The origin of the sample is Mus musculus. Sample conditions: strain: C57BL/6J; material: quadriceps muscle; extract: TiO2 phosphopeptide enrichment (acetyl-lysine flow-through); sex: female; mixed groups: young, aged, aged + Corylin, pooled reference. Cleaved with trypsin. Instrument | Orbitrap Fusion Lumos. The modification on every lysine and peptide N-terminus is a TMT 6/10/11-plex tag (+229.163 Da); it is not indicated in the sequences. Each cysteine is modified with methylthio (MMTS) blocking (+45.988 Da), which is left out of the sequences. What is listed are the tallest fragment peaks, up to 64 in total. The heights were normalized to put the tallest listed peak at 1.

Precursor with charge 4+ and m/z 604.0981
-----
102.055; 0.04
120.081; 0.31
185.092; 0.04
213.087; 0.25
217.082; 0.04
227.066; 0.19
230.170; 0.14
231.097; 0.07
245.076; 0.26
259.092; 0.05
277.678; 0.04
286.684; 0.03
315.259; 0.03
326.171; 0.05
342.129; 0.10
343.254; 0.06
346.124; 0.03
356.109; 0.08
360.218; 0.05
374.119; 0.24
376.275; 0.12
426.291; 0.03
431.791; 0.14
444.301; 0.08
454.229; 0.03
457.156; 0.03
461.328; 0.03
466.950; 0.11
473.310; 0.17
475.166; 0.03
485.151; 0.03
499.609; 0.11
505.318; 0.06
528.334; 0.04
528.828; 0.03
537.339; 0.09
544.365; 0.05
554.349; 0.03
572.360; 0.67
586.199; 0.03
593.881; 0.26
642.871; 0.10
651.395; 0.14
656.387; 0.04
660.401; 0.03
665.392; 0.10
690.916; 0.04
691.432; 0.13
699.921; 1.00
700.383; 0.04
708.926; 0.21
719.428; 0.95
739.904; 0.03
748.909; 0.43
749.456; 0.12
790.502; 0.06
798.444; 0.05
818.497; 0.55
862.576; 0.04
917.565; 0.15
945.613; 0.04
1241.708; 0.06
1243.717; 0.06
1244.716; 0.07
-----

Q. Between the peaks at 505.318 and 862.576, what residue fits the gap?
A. They sit 357.258 apart, and that matches lysine (K) with a TMT 6/10/11-plex tag (residue mass 357.258).

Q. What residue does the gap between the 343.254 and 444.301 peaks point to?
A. Gap of 101.047 observed, consistent with residue mass 101.048 for threonine (T).

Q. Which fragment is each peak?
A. 376.28 is y1 +K, 505.32 is y2 +E, 862.58 is y3 +K, 431.79 is y3++, 642.87 is y6++ +LQT(ph), 700.38 is y7++ +D, 748.91 is y8++ +P, 499.61 is y8+++, 798.44 is y9++ +V, 343.25 is b1 +I, 444.30 is b2 +T, 572.36 is b3 +Q, 719.43 is b4 +F, 818.50 is b5 +V, 917.57 is b6 +V, 945.61 is y4-H3PO4, 473.31 is y4-H3PO4++, 537.34 is y5-H3PO4++, 593.88 is y6-H3PO4++, 651.40 is y7-H3PO4++, 699.92 is y8-H3PO4++, 739.90 is y8-H2O++, 749.46 is y9-H3PO4++, 426.29 is b2-H2O, 554.35 is b3-H2O, 315.26 is a1, 544.37 is a3, 691.43 is a4, 790.50 is a5, 185.09 is int PD-CO, 213.09 is int PD, 326.17 is int PDL, 454.23 is int PDLQ, 102.06 is E immonium, 120.08 is F immonium, 230.17 is cleaved tag

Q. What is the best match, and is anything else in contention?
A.
1) ITQFVVPDLQT(ph)KEK 0.99

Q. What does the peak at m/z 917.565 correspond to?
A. The ion observed at m/z 917.565 is b6. It represents the first 6 residues (ITQFVV), charge 1+.

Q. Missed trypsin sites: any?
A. Missed cleavages: 1; C-terminal to K12.

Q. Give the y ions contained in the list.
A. y1, y2, y3, y6, y7, y8 and y9.

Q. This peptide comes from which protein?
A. Titin (Ttn, A2ASS6), residues 22519 to 22532.